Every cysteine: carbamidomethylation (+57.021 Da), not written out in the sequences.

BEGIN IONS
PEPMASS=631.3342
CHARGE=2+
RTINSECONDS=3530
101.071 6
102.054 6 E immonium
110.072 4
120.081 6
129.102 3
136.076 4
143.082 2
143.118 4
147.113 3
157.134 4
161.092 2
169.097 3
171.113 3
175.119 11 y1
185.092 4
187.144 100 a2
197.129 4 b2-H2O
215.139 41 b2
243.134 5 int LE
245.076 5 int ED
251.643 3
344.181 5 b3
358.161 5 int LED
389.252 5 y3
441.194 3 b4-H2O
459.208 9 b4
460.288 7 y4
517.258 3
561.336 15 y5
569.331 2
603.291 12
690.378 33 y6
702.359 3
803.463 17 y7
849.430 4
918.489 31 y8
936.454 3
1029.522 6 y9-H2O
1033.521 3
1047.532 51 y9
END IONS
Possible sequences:
#1 TLEDIETATIR (very high, 99%)
Mods: none; Molecular formula: C53H92N14O21; Share of listed intensity explained: 82%; Order not fixed by the main ion series: T1-L2, T9-I10

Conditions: Sampled organism(s): Methylocystis hydrogenophila. The sample: strain: SC2; material: cells. Proteolysis was carried out with trypsin. Analysis was carried out on Q Exactive.